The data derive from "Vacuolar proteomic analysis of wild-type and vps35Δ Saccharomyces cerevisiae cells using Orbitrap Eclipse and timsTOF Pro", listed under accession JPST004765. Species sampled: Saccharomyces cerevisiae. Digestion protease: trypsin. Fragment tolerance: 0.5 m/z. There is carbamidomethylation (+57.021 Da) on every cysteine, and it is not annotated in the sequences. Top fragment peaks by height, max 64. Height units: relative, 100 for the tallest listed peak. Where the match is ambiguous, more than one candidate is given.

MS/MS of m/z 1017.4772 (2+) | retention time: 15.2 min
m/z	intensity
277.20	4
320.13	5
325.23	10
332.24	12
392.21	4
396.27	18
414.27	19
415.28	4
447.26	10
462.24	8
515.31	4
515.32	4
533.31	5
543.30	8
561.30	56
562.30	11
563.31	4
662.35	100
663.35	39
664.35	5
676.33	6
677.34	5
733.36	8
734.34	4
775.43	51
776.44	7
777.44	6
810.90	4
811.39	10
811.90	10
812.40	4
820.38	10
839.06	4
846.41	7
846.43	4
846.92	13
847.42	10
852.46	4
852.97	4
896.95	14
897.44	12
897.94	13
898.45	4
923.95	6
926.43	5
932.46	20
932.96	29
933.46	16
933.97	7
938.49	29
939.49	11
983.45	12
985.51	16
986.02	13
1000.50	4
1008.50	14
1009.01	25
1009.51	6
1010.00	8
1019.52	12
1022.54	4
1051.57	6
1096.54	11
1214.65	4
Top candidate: AVATAM[+15.9949]N[+0.9840]GSYLYITNDQGK
Est. probability: 0.98
PTMs: oxidation on M6 and deamidation on N7
Molecular formula: C87H136N22O32S
Theoretical neutral mass: 2032.9412 Da
Precursor mass error: -0.7 ppm
Bonds covered: 13 of 18
Measured neutral mass: 2032.940 Da
Order not shown by the fragments: A1-V2, M6-N7, T14-N15, Q17-K19
Explained peaks: y6 at 662.35; y5 or b6 at 561.30; y7 at 775.43; y6 iso1 at 663.35; y8 at 938.49; y17(2+) at 932.46; b5 at 414.27; b5-H2O at 396.27; y16(2+) at 896.95; parent-H2O(2+) at 1008.50; y3 at 332.24; b10 at 983.45; b11 at 1096.54; y8 iso1 at 939.49; b9 at 820.38; b4-H2O at 325.23; y4 at 447.26; b6-H2O or y5-H2O at 543.30; b8 at 733.36; y7 iso1 at 776.44; y15(2+) at 846.41; y9 at 1051.57; b7 at 676.33; a6 at 533.31; b5 iso1 at 415.28; y14(2+) at 810.90; b8 iso1 at 734.34; y10 at 1214.65